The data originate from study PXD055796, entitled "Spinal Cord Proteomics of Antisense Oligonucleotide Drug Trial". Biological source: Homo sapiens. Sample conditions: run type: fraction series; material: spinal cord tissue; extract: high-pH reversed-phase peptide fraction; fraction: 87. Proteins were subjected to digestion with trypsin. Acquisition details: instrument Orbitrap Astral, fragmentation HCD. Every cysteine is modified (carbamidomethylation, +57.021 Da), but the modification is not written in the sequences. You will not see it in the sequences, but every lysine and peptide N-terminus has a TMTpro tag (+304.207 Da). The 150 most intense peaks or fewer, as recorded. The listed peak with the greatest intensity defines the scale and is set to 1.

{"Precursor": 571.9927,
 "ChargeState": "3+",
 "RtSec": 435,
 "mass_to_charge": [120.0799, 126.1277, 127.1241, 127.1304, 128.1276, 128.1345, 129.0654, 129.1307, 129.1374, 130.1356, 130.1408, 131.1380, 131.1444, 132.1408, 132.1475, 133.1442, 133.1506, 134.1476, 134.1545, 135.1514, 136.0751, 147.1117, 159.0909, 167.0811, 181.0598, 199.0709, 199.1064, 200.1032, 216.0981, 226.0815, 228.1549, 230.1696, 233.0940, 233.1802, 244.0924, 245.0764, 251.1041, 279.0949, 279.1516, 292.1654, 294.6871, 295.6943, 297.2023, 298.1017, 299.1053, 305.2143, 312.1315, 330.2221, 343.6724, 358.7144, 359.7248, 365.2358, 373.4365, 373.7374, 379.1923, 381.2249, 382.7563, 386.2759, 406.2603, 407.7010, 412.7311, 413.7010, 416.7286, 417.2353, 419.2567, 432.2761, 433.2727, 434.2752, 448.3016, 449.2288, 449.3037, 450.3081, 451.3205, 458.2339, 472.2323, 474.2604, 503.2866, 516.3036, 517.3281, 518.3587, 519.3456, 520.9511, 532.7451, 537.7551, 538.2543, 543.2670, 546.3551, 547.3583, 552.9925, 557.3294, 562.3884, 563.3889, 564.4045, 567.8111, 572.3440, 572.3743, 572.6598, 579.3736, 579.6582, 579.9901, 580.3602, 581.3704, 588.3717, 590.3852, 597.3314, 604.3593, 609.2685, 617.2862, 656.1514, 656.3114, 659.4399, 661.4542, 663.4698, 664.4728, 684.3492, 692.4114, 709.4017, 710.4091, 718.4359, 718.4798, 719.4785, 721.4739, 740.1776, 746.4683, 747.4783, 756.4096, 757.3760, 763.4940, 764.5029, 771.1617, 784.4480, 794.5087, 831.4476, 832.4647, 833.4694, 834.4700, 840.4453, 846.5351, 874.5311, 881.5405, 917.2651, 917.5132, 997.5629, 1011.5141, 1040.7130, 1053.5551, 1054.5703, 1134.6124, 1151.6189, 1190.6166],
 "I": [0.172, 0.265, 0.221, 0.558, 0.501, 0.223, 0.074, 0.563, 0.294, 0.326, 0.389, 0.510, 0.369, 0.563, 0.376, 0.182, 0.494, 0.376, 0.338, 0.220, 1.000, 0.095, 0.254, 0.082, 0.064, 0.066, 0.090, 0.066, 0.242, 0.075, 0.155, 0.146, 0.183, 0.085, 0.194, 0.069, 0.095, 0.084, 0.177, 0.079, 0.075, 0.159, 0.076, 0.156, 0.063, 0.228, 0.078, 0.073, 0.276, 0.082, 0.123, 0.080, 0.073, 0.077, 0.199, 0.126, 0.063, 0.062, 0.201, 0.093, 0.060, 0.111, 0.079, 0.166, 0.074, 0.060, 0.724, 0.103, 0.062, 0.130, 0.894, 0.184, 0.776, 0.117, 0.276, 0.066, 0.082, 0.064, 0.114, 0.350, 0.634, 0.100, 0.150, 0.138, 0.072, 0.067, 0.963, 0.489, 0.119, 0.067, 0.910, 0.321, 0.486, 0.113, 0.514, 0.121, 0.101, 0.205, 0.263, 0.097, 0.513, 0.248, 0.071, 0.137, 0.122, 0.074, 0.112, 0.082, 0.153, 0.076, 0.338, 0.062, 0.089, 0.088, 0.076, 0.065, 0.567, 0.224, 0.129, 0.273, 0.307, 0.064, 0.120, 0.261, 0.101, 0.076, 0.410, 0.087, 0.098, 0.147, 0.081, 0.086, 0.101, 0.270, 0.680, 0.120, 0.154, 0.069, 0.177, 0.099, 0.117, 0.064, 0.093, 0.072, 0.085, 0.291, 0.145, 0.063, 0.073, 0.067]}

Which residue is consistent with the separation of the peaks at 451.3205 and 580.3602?
For a gap of 129.0397, the match is glutamate (E), with residue mass 129.0426.

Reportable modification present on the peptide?
None to report.

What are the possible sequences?
QLLSQMEEK (confidence 0.99)

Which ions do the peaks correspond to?
  126.1277 reporter ion
  127.1241 reporter ion
  127.1304 reporter ion
  128.1276 reporter ion
  128.1345 reporter ion
  129.1307 reporter ion
  129.1374 reporter ion
  130.1356 reporter ion
  130.1408 reporter ion
  131.1380 reporter ion
  131.1444 reporter ion
  132.1408 reporter ion
  132.1475 reporter ion
  133.1442 reporter ion
  133.1506 reporter ion
  134.1476 reporter ion
  134.1545 reporter ion
  135.1514 reporter ion
  305.2143 cleaved tag
  433.2727 b1+
  434.2752 b1+ isotope
  451.3205 y1+
  518.3587 a2+
  546.3551 b2+
  547.3583 b2+ isotope
  580.3602 y2+
  659.4399 b3+
  709.4017 y3+
  710.4091 y3+ isotope
  718.4798 a4+
  746.4683 b4+
  747.4783 b4+ isotope
  840.4453 y4+
  846.5351 a5+
  874.5311 b5+
  1134.6124 b7+